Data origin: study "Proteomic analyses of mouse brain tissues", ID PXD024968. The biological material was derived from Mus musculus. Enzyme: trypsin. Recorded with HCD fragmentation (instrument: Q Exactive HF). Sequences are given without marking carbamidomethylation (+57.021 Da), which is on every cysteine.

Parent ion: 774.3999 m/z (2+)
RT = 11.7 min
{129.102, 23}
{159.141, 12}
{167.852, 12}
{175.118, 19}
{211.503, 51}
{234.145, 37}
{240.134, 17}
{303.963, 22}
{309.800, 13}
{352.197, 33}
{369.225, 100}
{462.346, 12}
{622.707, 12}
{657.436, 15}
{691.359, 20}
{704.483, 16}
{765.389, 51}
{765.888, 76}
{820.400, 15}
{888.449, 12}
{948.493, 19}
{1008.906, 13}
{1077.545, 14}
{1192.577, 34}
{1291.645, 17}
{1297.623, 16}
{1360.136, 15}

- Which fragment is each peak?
  y2 = 234.145, y6 = 691.359, y7 = 820.400, y8 = 948.493, y9 = 1077.545, y10 = 1192.577, y11 = 1291.645, y1-H2O = 129.102, b2-NH3 = 240.134, b11-NH3 = 1297.623, prec-H2O++ = 765.389, prec-NH3++ = 765.888

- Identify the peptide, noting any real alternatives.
  QKVDEKETNLESK
Confidence in the match: confident

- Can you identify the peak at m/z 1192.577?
  The m/z 1192.577 peak is y10, meaning the last 10 residues (DEKETNLESK), charge 1+.

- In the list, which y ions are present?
  y2, y6, y7, y8, y9, y10 and y11.

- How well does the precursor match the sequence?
  Calc. m/z 774.3992, error +0.9 ppm.